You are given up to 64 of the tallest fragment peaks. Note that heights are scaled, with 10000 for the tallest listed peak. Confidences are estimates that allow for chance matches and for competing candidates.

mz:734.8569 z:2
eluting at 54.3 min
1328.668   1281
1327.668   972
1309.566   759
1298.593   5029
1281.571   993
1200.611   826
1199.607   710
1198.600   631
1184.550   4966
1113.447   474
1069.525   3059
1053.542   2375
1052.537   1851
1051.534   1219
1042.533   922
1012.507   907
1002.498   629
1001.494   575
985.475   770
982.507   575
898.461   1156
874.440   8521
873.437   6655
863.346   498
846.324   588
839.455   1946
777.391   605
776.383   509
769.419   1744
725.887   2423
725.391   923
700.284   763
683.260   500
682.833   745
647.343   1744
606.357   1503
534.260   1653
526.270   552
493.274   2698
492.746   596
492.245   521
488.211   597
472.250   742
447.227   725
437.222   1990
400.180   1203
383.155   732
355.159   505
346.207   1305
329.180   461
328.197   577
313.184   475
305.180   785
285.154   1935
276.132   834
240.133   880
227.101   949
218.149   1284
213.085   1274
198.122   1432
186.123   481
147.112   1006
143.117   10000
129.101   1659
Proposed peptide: [+57.0215]-LNDGNEYLFQAK (prob. 0.65); alternatively anything else (prob. 0.35)
Neutral mass: 1467.699 Da
Peak annotations: {"147.112": "y1", "218.149": "y2", "346.207": "y3", "493.274": "y4", "606.357": "y5", "769.419": "y6", "898.461": "y7", "1012.507": "y8", "1069.525": "y9", "1184.550": "y10", "1298.593": "y11", "285.154": "b2", "400.180": "b3", "700.284": "b6", "863.346": "b7", "129.101": "y1-H2O", "328.197": "y3-H2O", "329.180": "y3-NH3", "1281.571": "y11-NH3", "383.155": "b3-NH3", "683.260": "b6-NH3", "846.324": "b7-NH3", "143.117": "a1", "276.132": "internal FQ"}

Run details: The sample was obtained from Homo sapiens. Digested with trypsin. The spectra come from Orbitrap Fusion Lumos, and fragmentation was by HCD.